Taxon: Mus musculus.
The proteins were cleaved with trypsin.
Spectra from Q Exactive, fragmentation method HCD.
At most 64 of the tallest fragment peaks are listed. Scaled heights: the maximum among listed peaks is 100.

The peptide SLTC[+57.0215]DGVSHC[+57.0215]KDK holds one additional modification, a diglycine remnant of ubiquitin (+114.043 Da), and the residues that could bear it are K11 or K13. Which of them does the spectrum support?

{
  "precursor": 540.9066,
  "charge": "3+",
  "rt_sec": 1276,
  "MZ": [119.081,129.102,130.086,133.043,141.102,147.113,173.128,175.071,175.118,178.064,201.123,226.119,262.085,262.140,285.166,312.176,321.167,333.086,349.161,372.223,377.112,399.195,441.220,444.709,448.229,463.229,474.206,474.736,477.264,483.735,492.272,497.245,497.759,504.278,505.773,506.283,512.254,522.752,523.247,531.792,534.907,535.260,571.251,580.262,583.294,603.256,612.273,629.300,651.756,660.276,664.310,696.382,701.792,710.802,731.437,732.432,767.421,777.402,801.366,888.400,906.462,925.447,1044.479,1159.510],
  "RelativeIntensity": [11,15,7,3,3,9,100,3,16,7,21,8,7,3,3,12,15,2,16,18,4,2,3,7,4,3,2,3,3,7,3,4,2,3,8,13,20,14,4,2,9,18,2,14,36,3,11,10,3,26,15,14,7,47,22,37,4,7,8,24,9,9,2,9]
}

Site assignment: K11 (SLTC[+57.0215]DGVSHC[+57.0215]K[+114.0429]DK). The fragment evidence, y1 at 147.113 and y2 at 262.140, agrees with K11 but not with K13.

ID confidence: near certain, 99%
Identified fragments:
| m/z | ion |
|---|---|
| 173.128 | a2 |
| 710.802 | y11(2+) |
| 660.276 | y10(2+) |
| 888.400 | y6 |
| 201.123 | b2 |
| 129.102 | y1-18 |
| 664.310 | y4 |
| 522.752 | y8(2+) |
| 580.262 | y9(2+) |
| 534.907 | parent-18(3+) |
| 147.113 | y1 |
| 1159.510 | y9 |
| 801.366 | y5 |
| 444.709 | y6(2+) |
| 701.792 | y11-18(2+) |
| 130.086 | y1-17 |
| 262.085 | internal TC[+57.0215] |
| 377.112 | internal TC[+57.0215]D |
| 504.278 | y3 |
| 133.043 | C(cam) immonium |
| 262.140 | y2 |
| 651.756 | y10-17(2+) |
| 1044.479 | y8 |
| 474.206 | y11(3+) |
| 571.251 | y9-18(2+) |
| 333.086 | internal C[+57.0215]DG |